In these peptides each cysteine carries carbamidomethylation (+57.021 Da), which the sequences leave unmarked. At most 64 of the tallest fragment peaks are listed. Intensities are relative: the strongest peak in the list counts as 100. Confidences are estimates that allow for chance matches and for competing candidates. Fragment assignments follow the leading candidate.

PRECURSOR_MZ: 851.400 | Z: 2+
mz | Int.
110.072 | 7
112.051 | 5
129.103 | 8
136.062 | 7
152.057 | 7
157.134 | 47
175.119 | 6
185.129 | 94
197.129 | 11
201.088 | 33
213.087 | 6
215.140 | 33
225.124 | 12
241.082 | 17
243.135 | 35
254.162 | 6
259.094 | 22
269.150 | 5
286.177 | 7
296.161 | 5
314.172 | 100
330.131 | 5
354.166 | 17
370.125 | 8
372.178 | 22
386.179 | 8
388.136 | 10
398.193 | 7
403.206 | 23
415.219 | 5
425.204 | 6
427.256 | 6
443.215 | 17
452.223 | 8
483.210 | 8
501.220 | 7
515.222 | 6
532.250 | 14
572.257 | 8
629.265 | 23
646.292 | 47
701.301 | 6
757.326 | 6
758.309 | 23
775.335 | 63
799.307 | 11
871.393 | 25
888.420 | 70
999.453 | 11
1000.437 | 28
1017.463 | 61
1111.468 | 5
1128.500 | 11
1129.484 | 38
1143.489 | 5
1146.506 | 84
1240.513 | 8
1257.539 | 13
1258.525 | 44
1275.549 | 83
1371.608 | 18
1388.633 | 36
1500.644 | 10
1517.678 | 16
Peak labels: {"y3 +RNN": 403.21, "y4 +E": 532.25, "y5 +N": 646.29, "y6 +E": 775.34, "y7 +L": 888.42, "y8 +E": 1017.46, "y9 +E": 1146.51, "y10 +E": 1275.55, "y11 +L": 1388.63, "y12 +E": 1517.68, "b2 +IA": 185.13, "b3 +E": 314.17, "b4 +L": 427.26, "y3-17": 386.18, "y4-17": 515.22, "y5-17": 629.27, "y6-18": 757.33, "y6-17": 758.31, "y7-17": 871.39, "y8-18": 999.45, "y8-17": 1000.44, "y9-18": 1128.50, "y9-17": 1129.48, "y10-18": 1257.54, "y10-17": 1258.53, "y11-17": 1371.61, "y12-17": 1500.64, "b3-18": 296.16, "a2": 157.13, "a3": 286.18, "AE internal": 201.09, "EL-28 internal": 215.14, "EL-18 internal": 225.12, "EE-18 internal": 241.08, "EL internal": 243.14, "EE internal": 259.09, "ELE-18 internal": 354.17, "EEE-18 internal": 370.13, "ELE internal": 372.18, "EEE internal": 388.14, "AELE internal": 443.22, "ELEE internal": 501.22}
Suggested sequence: IAELEEELENERNN
Probability: 99%
Molecular formula: C69H112N20O30; Monoisotopic mass: 1700.7853 Da; Intensity explained: 89%; Cleavages seen: 10 of 13; Order not shown by the fragments: I1-A2, R12-N14

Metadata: The material is from Exaiptasia diaphana. The sample: material: whole anemones; extract: TiO2 phosphopeptide enrichment after high pH fractionation. Protein digestion was performed with trypsin. Note that fragments of known charge are reported as if singly charged.